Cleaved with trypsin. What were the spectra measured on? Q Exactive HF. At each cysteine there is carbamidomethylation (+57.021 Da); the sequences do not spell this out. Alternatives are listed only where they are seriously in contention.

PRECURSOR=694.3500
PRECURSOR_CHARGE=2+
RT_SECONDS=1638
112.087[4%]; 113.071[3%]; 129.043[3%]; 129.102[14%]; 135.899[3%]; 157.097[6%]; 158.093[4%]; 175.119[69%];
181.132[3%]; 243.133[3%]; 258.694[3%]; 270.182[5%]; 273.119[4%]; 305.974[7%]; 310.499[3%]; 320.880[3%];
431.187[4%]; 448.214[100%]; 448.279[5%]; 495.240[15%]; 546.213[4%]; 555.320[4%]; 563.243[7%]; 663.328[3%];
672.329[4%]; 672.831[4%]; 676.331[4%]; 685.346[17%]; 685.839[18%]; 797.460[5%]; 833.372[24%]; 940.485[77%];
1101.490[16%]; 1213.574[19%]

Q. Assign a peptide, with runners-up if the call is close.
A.
- GVIERGNVDGTDR (99%)

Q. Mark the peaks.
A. 112.087 = R-17 immonium | 129.102 = a2 | 157.097 = b2 | 158.093 = y1-17 | 175.119 = y1 | 243.133 = internal-IE | 270.182 = b3 | 273.119 = y2-17 | 431.187 = y4-17 | 448.214 = y4 | 495.240 = y9^2 | 546.213 = y5-17 | 555.320 = b5 | 563.243 = y5 | 685.346 = p-18^2 | 685.839 = p-17^2 | 833.372 = y8 | 940.485 = b9 | 1101.490 = y10-17 | 1213.574 = b12

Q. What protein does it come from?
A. Low-density lipoprotein receptor-related protein 2 (LRP2, P98164), residues 1941 to 1953.